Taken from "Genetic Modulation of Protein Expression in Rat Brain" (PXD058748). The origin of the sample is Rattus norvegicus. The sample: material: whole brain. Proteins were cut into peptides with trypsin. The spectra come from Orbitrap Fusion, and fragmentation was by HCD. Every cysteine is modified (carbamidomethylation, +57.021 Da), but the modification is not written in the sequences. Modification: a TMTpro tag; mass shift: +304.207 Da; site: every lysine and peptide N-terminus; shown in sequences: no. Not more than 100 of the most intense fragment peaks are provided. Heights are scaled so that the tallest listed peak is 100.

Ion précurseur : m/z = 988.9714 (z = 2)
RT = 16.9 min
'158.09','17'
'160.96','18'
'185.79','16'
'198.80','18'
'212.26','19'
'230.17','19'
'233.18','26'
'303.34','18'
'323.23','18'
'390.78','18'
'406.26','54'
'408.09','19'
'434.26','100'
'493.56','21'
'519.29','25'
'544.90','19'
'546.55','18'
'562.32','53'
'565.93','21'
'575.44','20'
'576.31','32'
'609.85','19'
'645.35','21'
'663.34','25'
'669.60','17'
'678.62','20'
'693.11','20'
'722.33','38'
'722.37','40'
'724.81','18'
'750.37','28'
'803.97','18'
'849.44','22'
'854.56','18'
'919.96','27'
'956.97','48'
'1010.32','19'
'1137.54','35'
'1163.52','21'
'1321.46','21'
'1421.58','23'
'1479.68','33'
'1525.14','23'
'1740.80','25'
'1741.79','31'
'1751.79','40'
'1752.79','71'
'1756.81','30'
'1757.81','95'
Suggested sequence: EQMM(ox)NSSVSSGSGSLR
How sure: toss-up, 60%
Close rivals: EQM(ox)MNSSVSSGSGSLR - toss-up, 40%
Identified fragments (top candidate): 519.29 [y5]; 576.31 [y6]; 663.34 [y7]; 750.37 [y8]; 849.44 [y9]; 1137.54 [y12]; 434.26 [b1]; 562.32 [b2]; 158.09 [y1-17]; 1479.68 [y15-64]; 406.26 [a1]; 956.97 [precursor-64(2+)]